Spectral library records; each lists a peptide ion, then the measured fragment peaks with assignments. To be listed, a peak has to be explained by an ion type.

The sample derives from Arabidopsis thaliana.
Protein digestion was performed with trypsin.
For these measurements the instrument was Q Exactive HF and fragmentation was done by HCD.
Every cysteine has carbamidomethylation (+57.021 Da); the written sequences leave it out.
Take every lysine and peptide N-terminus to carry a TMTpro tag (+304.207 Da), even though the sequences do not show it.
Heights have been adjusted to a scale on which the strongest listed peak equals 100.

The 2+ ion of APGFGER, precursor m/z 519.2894
112.09 20 imm(R-NH3)
120.08 41 imm(F)
158.09 25 y1-NH3
175.12 100 y1
302.15 26 int. PGF
305.21 16 intact tag
344.16 17 y3-NH3
348.26 24 a1
359.17 20 int. PGFG
376.25 63 b1
488.21 32 int. PGFGE
491.23 11 y4-NH3
530.33 33 b3
548.25 8 y5-NH3
645.30 58 y6-NH3
662.33 54 y6
Certainty: good

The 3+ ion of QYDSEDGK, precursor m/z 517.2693
102.06 23 imm(E)
136.08 46 imm(Y)
305.21 43 intact tag
433.27 43 b1
451.32 100 y1
508.34 24 y2
596.34 9 b2
623.37 25 y3
711.36 19 b3
Certainty: firm

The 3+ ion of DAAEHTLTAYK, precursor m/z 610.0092
110.07 100 imm(H)
305.21 23 intact tag
414.71 39 b5^2
420.24 63 b1
451.32 78 y1
456.23 38 b6-H2O^2
465.24 27 b6^2
491.28 11 b2
562.32 20 b3
563.29 9 b8-H2O^2
614.38 30 y2
663.36 12 a4
685.42 20 y3
691.36 80 b4
786.47 23 y4
899.56 7 y5
Certainty: firm

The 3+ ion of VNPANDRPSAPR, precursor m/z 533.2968
112.09 23 imm(R-NH3)
158.09 14 y1-NH3
175.12 55 y1
255.15 40 y2-NH3
272.17 22 y2
305.21 17 intact tag
342.20 50 y6^2
376.29 10 a1
398.17 10 int. PAND
404.28 31 b1
518.33 100 b2
527.29 97 y5
540.78 26 y10^2
597.80 17 y11^2
666.37 29 y6-NH3
683.39 29 y6
781.40 15 y7-NH3
895.44 34 y8-NH3
966.48 12 y9-NH3
1063.53 45 y10-NH3
1177.57 29 y11-NH3
Certainty: firm

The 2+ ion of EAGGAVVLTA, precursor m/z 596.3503
102.06 24 imm(E)
191.10 24 y2
305.21 26 intact tag
434.26 26 b1
505.29 7 b2
619.34 26 b4
662.38 8 a5
690.37 100 b5
761.45 10 a6
789.44 81 b6
888.51 21 b7
Certainty: firm

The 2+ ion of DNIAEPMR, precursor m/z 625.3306
102.06 15 imm(E)
112.09 23 imm(R-NH3)
158.09 43 y1-NH3
175.12 100 y1
302.15 40 y5^2
386.19 23 y3-NH3
403.21 44 y3
420.24 63 b1
534.28 16 b2
718.40 14 b4
830.42 43 y7
Certainty: firm